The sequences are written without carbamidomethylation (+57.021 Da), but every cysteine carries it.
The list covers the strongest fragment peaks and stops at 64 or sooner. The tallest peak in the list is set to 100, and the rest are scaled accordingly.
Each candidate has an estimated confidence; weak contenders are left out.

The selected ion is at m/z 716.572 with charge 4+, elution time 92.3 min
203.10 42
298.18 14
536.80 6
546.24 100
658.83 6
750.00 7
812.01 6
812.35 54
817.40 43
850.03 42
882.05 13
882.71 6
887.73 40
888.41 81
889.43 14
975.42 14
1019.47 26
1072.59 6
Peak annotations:
546.24: y4
817.40: y7
1019.47: y9
975.42: y17 2+
750.00: y20 3+
812.01: y22 3+
850.03: y23 3+
887.73: y24 3+
203.10: b2
298.18: b3-H2O
Possible identities:
1) TTLNGEGLQHEDGHSHMMAGTIPNCR | fairly confident
Modifications: only the fixed ones; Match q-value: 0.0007; Taxon: Pseudomonas putida

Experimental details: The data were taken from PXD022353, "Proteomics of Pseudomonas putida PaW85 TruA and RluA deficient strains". The sample analysed here came from Pseudomonas putida KT2440. Conditions of this sample: strain: PaW85 (KT2440 isogenic); material: whole cells; genotype: wild type; medium: M9 glucose + casamino acids; time: mid-log phase. Enzymatic digestion was performed using trypsin. Acquisition instrument: LTQ Orbitrap XL.